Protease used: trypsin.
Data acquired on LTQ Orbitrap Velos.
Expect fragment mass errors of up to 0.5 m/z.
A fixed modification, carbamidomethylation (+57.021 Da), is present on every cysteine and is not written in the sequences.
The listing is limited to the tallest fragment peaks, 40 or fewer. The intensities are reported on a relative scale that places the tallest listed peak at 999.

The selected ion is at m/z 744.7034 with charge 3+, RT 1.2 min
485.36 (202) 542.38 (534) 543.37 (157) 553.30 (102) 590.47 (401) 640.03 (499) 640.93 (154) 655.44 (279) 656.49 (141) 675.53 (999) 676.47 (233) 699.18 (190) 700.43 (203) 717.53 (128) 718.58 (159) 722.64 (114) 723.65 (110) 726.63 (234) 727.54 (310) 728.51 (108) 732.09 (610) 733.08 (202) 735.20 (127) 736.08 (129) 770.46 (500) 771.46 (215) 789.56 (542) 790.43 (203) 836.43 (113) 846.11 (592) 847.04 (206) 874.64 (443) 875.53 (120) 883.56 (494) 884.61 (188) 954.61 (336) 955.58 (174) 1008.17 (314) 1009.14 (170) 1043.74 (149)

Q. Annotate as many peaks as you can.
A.
mz,ion
485.36,y(5)
542.38,y(6) +G
655.44,y(7) +I
770.46,y(8) +D
883.56,y(9) +L
954.61,y(10) +A
553.30,b(4)
836.43,b(7) +PVS
590.47,b(10)²⁺ +PMD
640.03,b(11)²⁺ +V
675.53,b(12)²⁺ +A
732.09,b(13)²⁺ +L
789.56,b(14)²⁺ +D
846.11,b(15)²⁺ +I
874.64,b(16)²⁺ +G
1008.17,b(19)²⁺ +PGL
1043.74,b(20)²⁺ +A
699.18,y(14)²⁺ or y(20)³⁺
543.37,y(6) M+1
656.49,y(7) M+1
771.46,y(8) M+1
884.61,y(9) M+1
955.58,y(10) M+1

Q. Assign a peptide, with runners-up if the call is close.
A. HYDHPVSPMDVALDIGPGLAK - 0.99

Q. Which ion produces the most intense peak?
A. The peak at m/z 675.53 belongs to b(12)²⁺, i.e. the first 12 residues (HYDHPVSPMDVA), charge 2+.

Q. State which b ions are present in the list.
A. b4, b7, b10, b11, b12, b13, b14, b15, b16, b19 and b20.

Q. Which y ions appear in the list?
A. y5, y6, y7, y8, y9 and y10.

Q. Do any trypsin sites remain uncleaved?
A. Zero.